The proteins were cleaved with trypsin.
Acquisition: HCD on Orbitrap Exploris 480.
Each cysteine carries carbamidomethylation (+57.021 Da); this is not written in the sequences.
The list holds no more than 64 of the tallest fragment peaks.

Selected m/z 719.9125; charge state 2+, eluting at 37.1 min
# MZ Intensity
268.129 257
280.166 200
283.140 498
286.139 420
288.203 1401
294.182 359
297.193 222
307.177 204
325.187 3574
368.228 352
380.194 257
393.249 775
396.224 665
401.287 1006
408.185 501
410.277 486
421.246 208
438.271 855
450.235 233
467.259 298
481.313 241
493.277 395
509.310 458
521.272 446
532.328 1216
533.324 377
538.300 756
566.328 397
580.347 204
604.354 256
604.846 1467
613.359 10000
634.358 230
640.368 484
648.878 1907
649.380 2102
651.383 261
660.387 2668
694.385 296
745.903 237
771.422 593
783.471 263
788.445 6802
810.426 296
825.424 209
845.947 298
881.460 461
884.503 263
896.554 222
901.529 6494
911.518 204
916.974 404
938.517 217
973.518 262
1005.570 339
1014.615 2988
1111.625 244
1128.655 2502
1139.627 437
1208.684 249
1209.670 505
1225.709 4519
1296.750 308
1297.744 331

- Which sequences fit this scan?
  1. AAAPNLLQQMLLR | 99%

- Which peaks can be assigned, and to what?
  283.14	APN internal
288.20	y2
325.19	PNL internal
396.22	APNL internal
401.29	y3
408.19	b5-NH3
438.27	PNLL internal
521.27	b6-NH3
532.33	y4
538.30	b6
566.33	PNLLQ internal
604.85	y10-NH3++
613.36	y10++
634.36	b7-NH3
640.37	y11-NH3++
648.88	y11++
649.38	y11++ M+1
651.38	b7
660.39	y5
694.39	PNLLQQ internal
771.42	y6-NH3
788.45	y6
884.50	y7-NH3
901.53	y7
1014.62	y8
1111.63	y9-NH3
1128.66	y9
1208.68	y10-NH3
1225.71	y10
1296.75	y11
1297.74	y11 M+1
Further peaks fit a co-eluting peptide: VDAVMSNSFGFGGTNAVLVFK [z=3] - b3 286.14, y2 294.18, y3 393.25, y10 1005.57, y12 1209.67